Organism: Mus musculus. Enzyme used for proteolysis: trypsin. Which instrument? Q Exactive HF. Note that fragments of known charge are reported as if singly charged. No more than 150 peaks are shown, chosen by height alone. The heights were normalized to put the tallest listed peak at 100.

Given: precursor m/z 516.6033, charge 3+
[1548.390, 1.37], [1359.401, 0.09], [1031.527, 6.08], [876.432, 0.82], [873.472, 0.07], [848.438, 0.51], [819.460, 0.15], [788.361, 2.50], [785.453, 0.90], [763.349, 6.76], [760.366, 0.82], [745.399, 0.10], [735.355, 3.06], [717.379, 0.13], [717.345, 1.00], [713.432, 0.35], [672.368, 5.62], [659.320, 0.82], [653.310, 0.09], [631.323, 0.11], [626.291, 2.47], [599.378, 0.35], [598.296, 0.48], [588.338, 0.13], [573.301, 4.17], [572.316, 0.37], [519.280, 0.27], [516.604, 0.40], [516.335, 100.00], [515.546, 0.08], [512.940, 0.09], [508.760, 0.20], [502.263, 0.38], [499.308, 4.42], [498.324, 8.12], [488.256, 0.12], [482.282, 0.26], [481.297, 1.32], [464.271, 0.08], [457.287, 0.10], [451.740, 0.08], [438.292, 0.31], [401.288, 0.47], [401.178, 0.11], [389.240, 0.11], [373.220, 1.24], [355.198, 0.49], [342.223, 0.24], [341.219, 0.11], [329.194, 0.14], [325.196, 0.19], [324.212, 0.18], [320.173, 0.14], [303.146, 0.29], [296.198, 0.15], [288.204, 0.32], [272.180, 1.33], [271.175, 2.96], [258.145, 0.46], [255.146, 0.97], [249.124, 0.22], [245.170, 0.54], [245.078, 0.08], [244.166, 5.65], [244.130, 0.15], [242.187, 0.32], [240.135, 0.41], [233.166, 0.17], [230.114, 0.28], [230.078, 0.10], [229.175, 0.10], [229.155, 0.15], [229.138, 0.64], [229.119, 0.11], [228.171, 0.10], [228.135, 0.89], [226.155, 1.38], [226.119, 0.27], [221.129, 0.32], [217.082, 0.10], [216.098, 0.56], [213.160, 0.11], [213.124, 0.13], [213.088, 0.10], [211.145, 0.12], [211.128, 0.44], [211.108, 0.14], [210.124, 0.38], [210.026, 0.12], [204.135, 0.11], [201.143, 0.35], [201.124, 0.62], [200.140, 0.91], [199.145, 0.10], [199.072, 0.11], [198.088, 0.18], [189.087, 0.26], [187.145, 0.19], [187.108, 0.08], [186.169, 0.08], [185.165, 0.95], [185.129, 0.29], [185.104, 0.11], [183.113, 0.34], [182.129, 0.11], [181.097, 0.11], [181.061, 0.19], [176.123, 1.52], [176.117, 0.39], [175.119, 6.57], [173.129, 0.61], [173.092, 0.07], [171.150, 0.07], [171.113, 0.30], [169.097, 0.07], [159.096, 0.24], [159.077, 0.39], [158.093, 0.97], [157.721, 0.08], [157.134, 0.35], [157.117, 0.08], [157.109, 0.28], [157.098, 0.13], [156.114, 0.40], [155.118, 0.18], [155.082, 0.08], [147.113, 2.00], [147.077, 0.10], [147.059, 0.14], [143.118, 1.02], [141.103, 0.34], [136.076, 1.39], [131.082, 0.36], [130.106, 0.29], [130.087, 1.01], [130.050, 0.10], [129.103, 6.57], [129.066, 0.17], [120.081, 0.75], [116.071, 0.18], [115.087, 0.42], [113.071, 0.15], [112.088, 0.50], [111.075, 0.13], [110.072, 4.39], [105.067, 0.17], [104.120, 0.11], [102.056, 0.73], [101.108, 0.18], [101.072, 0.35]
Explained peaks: y1 = 175.12, y3 = 373.22, y4 = 502.26, y5 = 573.30, y6 = 672.37, y7 = 785.45, b2 = 245.08, b3 = 401.18, b6 = 626.29, b7 = 763.35, b8 = 876.43, b9 2+ = 488.26, y1-H2O = 157.11, y1-NH3 = 158.09, y2-NH3 = 255.15, a1 = 102.06, a2 = 217.08, a6 = 598.30, a7 = 735.36, a8 = 848.44, precursor 3+ = 516.60, int(PGA) = 226.12, imm(H) = 110.07, imm(R-NH3) = 112.09, imm(H) 13C = 111.08, y1-NH3 13C = 159.10, y1 13C = 176.12
Candidate: EDRPGAHIVAETPR
Probability correct: 0.99
Formula: C65H106N22O22 | Matched intensity: 20% | Species: Mus musculus | Residues whose order the peaks leave open: E1-D2, P4-A6, T12-P13